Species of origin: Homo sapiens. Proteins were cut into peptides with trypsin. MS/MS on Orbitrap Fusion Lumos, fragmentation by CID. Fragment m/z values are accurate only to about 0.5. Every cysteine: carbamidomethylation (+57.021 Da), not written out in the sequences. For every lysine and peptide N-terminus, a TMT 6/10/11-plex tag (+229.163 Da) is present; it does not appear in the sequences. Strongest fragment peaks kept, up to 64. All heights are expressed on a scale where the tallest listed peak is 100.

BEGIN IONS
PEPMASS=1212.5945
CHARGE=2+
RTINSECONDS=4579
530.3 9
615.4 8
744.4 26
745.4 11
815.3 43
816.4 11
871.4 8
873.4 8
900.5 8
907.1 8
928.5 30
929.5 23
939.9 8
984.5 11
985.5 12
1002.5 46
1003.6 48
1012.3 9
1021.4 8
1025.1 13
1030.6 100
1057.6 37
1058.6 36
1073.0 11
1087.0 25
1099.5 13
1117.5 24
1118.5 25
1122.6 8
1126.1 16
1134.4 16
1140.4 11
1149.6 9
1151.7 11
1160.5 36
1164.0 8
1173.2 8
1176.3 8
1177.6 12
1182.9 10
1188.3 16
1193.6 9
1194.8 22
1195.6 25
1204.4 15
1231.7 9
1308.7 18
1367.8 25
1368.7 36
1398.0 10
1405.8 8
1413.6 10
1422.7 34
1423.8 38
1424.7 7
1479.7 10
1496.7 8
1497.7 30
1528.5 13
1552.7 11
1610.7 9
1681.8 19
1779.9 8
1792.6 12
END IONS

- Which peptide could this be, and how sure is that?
  EQQEAIEHIDEVQNEIDR (secure, 99%)

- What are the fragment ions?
  615.4 = b3, 744.4 = b4, 745.4 = b4 13C, 815.3 = b5, 816.4 = b5 13C, 873.4 = y7, 900.5 = a6, 928.5 = b6, 929.5 = b6 13C, 984.5 = y8-H2O, 985.5 = y8-NH3, 1002.5 = y8, 1057.6 = b7, 1099.5 = y9-H2O, 1117.5 = y9, 1177.6 = b8-NH3, 1367.8 = y11, 1405.8 = b10-NH3, 1422.7 = b10, 1423.8 = b10 13C, 1479.7 = y12-NH3, 1496.7 = y12

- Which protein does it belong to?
  Protein SET (SET, Q01105), residues 40 to 57 (shared; other genes: 1).

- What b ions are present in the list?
  b3, b4, b5, b6, b7 and b10.